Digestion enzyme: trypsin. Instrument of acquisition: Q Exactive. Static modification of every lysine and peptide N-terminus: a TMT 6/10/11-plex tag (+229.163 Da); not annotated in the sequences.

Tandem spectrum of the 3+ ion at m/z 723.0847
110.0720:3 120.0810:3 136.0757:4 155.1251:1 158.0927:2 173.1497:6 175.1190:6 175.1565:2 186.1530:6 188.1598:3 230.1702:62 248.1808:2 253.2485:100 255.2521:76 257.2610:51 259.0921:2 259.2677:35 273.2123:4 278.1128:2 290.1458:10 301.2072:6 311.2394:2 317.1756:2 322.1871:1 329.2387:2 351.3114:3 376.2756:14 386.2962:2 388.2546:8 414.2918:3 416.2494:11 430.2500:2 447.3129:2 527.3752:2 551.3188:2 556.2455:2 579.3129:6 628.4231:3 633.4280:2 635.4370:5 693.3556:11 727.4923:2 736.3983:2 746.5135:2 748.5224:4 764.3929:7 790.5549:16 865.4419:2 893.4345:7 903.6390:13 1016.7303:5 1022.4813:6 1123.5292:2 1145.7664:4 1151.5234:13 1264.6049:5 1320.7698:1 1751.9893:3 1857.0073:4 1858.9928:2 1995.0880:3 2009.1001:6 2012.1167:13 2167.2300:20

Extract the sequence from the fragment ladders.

Precursor m/z 723.0847, charge 3+, neutral mass 2166.232 Da.

y series, reading in from the C-terminus, initial value water plus a proton (19.018):
y1 376.2756: +357.2578 = K(+229.16)
y3 790.5549: +414.2793 = perhaps G + K(+229.16) (order unknown)
y4 903.6390: +113.0841 = L/I
y5 1016.7303: +113.0913 = L/I
y6 1145.7664: +129.0361 = E
y 1751.9893: +606.2229 = a stretch of undetermined residues
Whole peptide (MH+) minus the last y ion: 415.25 = W with the terminal +229.16

b series (read from the N-terminus; start 1.007, a proton):
b1 416.2494: +415.2421 = W with the terminal +229.16
b2 579.3129: +163.0635 = Y
b3 693.3556: +114.0427 = N
b4 764.3929: +71.0373 = A
b5 893.4345: +129.0416 = E
b6 1022.4813: +129.0468 = E
b7 1151.5234: +129.0421 = E
b8 1264.6049: +113.0815 = L/I

From these steps alone: WYNAEEELL<gap 414.2793>K. Each L may be isoleucine.

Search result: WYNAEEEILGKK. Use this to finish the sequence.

Gap 414.2793 -> GK[TMT6plex] (414.279)
The peptide's calculated mass is 2166.229 Da.

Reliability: 99%
Peak annotations: 136.0757 [immonium Y] | 230.1702 [whole tag] | 376.2756 [y1] | 388.2546 [a1] | 416.2494 [b1] | 551.3188 [a2] | 579.3129 [b2] | 693.3556 [b3] | 736.3983 [a4] | 764.3929 [b4] | 790.5549 [y3] | 865.4419 [a5] | 893.4345 [b5] | 903.6390 [y4] | 1016.7303 [y5] | 1022.4813 [b6] | 1123.5292 [a7] | 1145.7664 [y6] | 1151.5234 [b7] | 1264.6049 [b8] | 1751.9893 [y11] | 2167.2300 [p]